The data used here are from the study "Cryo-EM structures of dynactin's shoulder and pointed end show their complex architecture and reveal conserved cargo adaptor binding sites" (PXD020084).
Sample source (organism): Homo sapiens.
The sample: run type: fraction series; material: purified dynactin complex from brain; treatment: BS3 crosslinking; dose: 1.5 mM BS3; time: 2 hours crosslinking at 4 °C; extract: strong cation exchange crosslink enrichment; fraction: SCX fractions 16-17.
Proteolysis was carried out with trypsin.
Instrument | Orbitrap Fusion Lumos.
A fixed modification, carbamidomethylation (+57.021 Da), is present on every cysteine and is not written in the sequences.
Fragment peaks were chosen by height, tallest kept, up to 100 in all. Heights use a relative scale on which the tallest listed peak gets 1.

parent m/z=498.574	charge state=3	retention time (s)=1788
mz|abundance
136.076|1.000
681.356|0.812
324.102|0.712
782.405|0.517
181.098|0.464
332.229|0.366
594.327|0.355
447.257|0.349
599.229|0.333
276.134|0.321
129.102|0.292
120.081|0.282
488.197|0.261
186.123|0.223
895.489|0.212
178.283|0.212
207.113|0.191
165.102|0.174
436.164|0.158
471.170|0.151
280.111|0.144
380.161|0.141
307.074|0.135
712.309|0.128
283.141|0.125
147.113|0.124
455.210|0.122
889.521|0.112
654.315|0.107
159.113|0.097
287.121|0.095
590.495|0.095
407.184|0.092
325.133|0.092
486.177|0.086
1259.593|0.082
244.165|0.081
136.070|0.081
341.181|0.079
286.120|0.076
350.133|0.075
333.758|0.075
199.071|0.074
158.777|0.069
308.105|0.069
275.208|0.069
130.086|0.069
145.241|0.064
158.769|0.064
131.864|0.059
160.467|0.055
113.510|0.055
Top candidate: YCFQITSFDGKK 0.99
Modified residues: only the fixed ones
Monoisotopic mass: 1492.7021 Da
Explained intensity: 67%
Cleavages seen: 10 of 11
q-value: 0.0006
Protein: DCC-interacting protein 13-alpha (APPL1, Q9UKG1)
Protein positions: 340-351
Observed mass: 1492.700 Da
Residues whose order the peaks leave open: Y1-C2
Fragment assignments: y(1) (147.11), y(2) (275.21), y(3) (332.23), y(4) (447.26), y(5) (594.33), y(6) (681.36), y(6) 2+ (341.18), y(7) (782.41), y(8) (895.49), b(2) (324.10), b(3) (471.17), b(4) (599.23), b(5) (712.31), y(1)-H2O (129.10), y(1)-NH3 (130.09), int(GK) (186.12), int(FQ) (276.13), int(CF-CO) (280.11), int(CF) (308.11), int(SFD) (350.13), int(CFQ) (436.16), immonium F (120.08), immonium Y (136.08)